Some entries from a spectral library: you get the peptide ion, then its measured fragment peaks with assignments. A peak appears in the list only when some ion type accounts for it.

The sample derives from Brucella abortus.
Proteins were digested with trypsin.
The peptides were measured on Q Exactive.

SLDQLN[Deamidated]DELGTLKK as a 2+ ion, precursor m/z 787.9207
129.10 20 y1-H2O
147.11 13 y1
173.13 74 a2
201.12 43 b2
244.09 37 internal-DQ
316.15 26 b3
444.21 20 b4
546.36 15 y5
621.84 11 y11-NH3(2+)
659.45 10 y6
706.35 8 b13-NH3(2+)
903.51 24 y8
1018.54 100 y9
1131.63 40 y10
1242.67 11 y11-NH3
1374.71 14 y12
Confidence: almost certain

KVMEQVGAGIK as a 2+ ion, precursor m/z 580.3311
129.10 100 y1-H2O
147.11 15 y1
317.22 9 y3
445.28 29 y5
544.35 15 y6
655.37 6 y7-NH3
672.41 7 y7
801.44 16 y8
900.46 8 b9
932.49 87 y9
1031.56 34 y10
Confidence: almost certain